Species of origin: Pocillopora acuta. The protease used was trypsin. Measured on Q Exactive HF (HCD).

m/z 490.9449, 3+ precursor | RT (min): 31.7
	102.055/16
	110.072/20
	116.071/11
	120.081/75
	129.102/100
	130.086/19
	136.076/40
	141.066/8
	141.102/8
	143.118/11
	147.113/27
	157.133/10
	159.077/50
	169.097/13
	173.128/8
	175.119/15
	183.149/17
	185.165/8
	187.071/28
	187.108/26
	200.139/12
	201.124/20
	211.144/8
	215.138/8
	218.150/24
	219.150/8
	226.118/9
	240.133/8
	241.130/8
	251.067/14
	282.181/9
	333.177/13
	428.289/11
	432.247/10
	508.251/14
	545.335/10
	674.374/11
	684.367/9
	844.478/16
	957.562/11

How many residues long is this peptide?
14 residues.

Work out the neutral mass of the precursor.
From (m/z − 1.00728) × 3 we get 1469.813 Da.

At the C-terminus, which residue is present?
K, lysine.

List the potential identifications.
DAAQKLGIELVDAK
Confidence: 0.99
Lower-ranked matches: -

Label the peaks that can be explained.
102.055 [immonium E], 129.102 [y1-H2O], 130.086 [y1-NH3], 147.113 [y1], 159.077 [a2], 187.071 [b2], 200.139 [y2-H2O], 201.124 [y2-NH3], 218.150 [y2], 333.177 [y3], 432.247 [y4], 545.335 [y5], 674.374 [y6], 684.367 [b7], 844.478 [y8], 957.562 [y9]

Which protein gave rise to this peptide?
Uncharacterized protein (pdam_00013767, A0A3M6V3Y4, Pocillopora damicornis), residues 55 to 68.

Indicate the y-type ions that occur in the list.
y1, y2, y3, y4, y5, y6, y8 and y9.

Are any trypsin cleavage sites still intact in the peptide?
1 altogether: after K5.

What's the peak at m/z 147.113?
The ion y1 gives the peak at m/z 147.113; it corresponds to the last residue (K), charge 1+.